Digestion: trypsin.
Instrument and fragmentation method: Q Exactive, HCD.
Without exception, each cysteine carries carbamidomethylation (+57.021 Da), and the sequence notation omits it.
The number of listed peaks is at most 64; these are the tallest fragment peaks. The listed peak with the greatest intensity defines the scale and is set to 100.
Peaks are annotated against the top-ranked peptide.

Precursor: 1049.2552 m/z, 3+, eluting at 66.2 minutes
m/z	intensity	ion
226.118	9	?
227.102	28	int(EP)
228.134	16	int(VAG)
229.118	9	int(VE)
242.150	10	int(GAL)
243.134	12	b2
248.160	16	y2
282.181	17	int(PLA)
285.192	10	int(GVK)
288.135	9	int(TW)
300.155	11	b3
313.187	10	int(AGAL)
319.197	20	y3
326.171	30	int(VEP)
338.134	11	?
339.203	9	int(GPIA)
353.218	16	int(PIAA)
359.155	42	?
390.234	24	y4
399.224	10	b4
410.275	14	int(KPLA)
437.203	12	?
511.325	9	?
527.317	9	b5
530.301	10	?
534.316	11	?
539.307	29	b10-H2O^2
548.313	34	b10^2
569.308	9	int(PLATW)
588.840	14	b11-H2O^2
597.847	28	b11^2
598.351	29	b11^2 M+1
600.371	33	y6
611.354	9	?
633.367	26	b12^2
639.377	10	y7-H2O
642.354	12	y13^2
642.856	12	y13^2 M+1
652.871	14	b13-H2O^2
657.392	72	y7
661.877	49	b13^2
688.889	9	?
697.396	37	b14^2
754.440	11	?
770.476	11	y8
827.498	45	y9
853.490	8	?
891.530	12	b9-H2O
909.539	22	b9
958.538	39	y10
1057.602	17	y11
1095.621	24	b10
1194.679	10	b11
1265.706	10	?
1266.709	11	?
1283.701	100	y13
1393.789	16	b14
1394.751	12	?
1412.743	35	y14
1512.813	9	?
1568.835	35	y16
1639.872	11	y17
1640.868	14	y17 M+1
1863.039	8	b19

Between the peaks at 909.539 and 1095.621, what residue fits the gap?
The peaks are 186.082 apart, matching tryptophan (W) with residue mass 186.079.

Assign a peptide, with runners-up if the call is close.
ELGVKPLATWVAGALAGVEPEVMGLGPIAATK
Confidence: 0.98

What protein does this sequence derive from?
Acetyl-CoA acetyltransferase (KH315_05895, A0A9E1GJR7, Faecalibacterium prausnitzii), residues 279 to 310; the same sequence is also encoded elsewhere (other genes: 13).

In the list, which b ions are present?
b2, b3, b4, b5, b9, b10, b11, b12, b13, b14 and b19.